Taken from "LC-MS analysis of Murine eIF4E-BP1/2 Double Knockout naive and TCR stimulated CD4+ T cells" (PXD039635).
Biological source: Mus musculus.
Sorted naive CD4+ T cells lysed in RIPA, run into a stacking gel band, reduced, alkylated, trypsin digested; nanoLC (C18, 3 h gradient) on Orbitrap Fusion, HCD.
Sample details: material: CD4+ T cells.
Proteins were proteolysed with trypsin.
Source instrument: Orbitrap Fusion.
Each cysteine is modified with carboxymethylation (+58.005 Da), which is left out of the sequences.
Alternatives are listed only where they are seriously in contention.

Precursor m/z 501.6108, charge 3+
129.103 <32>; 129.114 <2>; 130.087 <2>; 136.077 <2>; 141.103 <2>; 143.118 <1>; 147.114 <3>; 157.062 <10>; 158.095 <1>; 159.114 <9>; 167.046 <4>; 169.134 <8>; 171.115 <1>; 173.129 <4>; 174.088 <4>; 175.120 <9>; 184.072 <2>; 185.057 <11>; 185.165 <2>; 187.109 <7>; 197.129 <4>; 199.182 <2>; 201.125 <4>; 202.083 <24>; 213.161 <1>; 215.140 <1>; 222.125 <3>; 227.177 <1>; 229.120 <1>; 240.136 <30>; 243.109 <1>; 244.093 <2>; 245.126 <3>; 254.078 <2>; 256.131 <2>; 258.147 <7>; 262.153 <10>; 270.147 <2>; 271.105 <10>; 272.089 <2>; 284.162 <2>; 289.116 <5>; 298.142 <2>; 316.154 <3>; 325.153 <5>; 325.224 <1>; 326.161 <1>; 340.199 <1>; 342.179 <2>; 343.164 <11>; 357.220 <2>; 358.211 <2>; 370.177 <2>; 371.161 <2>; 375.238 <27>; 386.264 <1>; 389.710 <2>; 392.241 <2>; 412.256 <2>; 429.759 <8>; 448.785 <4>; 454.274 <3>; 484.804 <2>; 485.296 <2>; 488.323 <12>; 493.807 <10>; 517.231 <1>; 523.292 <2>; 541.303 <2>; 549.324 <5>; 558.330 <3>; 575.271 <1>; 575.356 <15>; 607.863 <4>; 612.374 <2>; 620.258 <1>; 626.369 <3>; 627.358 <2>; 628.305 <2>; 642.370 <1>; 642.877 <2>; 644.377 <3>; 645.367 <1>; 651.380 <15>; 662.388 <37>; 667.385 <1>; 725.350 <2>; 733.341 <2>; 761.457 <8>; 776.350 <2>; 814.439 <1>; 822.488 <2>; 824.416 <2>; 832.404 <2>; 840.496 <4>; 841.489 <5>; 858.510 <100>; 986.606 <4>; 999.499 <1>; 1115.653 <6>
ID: SNSVEKPVSSLLSR, near certain, 99%
Mods: none; Chemical formula: C63H111N19O23; Theoretical neutral mass: 1501.8100 Da; Precursor mass error: +0.4 ppm; Intensity explained: 78%; Species: Mus musculus
Annotation:
129.114: imm(R)
158.095: y1-NH3
159.114: int. SV-CO
169.134: int. PV-CO
173.129: int. SL-CO
174.088: a2
175.120: y1
184.072: b2-H2O
185.057: b2-NH3
187.109: int. SV
197.129: int. PV
199.182: int. LL-CO
201.125: int. SL
202.083: b2
227.177: int. LL
229.120: int. VE
240.136: int. EK-H2O
245.126: y2-NH3
258.147: int. EK
262.153: y2
271.105: b3-H2O
272.089: b3-NH3
284.162: int. PVS
289.116: b3
298.142: int. SVE-H2O
316.154: int. SVE
325.224: int. KPV
358.211: y3-NH3
370.177: b4-H2O
371.161: b4-NH3
375.238: y3
412.256: int. KPVS
429.759: y8²⁺
484.804: y9-H2O²⁺
485.296: y9-NH3²⁺
488.323: y4
493.807: y9²⁺
517.231: b5
549.324: y10-H2O²⁺
558.330: y10²⁺
575.356: y5
607.863: y11²⁺
628.305: b6-NH3
642.370: y12-H2O²⁺
642.877: y12-H2O²⁺ 13C
644.377: y6-H2O
645.367: y6-NH3
651.380: y12²⁺
662.388: y6
725.350: b7-NH3
761.457: y7
824.416: b8-NH3
840.496: y8-H2O
841.489: y8-NH3
858.510: y8
986.606: y9
1115.653: y10